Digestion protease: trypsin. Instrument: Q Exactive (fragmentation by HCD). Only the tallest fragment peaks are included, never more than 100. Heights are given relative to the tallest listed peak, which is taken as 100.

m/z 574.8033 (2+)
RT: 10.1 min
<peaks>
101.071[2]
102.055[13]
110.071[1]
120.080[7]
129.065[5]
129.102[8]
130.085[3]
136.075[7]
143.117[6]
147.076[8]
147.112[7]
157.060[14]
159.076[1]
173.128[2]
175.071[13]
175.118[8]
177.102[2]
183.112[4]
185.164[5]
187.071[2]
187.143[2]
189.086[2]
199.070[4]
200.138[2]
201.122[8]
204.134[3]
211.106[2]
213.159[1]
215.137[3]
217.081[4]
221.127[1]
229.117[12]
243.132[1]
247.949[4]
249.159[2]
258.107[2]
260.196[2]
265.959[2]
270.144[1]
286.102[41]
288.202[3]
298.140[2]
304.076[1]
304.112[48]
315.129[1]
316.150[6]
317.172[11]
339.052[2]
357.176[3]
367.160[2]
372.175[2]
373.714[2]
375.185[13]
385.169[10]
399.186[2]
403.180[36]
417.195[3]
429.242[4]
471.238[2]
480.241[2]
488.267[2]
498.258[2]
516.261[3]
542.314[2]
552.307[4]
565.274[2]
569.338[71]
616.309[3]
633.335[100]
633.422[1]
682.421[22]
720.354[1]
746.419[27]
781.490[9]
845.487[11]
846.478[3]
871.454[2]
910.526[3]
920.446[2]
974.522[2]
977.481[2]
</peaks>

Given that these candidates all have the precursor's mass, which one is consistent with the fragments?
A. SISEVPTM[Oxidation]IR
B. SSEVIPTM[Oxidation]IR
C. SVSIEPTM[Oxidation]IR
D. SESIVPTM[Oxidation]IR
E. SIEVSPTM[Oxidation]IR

Answer: B

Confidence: 99%
Peaks accounted for: 102.055 E immonium; 147.076 a2; 157.060 b2-H2O; 175.071 b2; 175.118 y1; 185.164 internal VI-CO; 189.086 internal SE-CO; 199.070 internal SE-H2O; 201.122 internal EV-CO; 211.106 internal EV-H2O; 213.159 internal VI; 217.081 internal SE; 229.117 internal EV; 286.102 b3-H2O; 288.202 y2; 298.140 internal SEV-H2O; 304.112 b3; 316.150 internal SEV; 317.172 y5++; 373.714 y6++; 375.185 a4; 385.169 b4-H2O; 403.180 b4; 488.267 a5; 498.258 b5-H2O; 516.261 b5; 569.338 y5-CH4SO; 616.309 y5-NH3; 633.335 y5; 682.421 y6-CH4SO; 746.419 y6; 781.490 y7-CH4SO; 845.487 y7; 910.526 y8-CH4SO; 974.522 y8